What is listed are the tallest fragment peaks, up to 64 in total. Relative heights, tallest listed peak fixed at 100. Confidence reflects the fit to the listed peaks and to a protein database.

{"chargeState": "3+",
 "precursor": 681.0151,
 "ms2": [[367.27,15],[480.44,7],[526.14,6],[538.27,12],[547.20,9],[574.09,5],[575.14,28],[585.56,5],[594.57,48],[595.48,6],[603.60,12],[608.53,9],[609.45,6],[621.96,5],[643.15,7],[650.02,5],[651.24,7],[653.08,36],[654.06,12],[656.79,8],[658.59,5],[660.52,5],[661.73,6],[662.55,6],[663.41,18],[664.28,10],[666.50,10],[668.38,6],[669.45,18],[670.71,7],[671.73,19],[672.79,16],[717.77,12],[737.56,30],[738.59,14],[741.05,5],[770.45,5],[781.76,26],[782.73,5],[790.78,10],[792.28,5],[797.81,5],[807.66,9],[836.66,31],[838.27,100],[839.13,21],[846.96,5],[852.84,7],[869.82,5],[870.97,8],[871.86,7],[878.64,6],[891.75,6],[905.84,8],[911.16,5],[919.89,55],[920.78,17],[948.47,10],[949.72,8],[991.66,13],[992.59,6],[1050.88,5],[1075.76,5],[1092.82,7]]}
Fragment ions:
367.27	y3
480.44	y4
608.53	y5
737.56	y6
836.66	y7
949.72	y8
1050.88	y9
526.14	y9 2+
660.52	b7
807.66	b8
878.64	b9
991.66	b10
1092.82	b11
547.20	b11 2+
603.60	b12 2+
653.08	b13 2+
717.77	b14 2+
781.76	b15 2+
838.27	b16 2+
919.89	b17 2+
594.57	b12-H2O 2+
738.59	y6 iso1
Top candidate: GPGTAM[Oxidation]EFALTLVEQLYGK
Posterior probability: 99%
Runners-up: none in contention
Formula: C92H145N21O29S | Mass error: -0.2 ppm | Bonds covered: 11 of 18 | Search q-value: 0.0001 | Precursor neutral mass: 2040.023 Da

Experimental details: The sample was sourced from Selaginella moellendorffii. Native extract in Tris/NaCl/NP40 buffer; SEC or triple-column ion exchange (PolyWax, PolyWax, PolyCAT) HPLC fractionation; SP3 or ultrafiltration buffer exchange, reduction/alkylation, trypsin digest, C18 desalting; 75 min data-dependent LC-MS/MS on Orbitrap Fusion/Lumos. For digestion, trypsin was used. Note that the instrument was Orbitrap Fusion Lumos. Fragment tolerance: 0.5 m/z.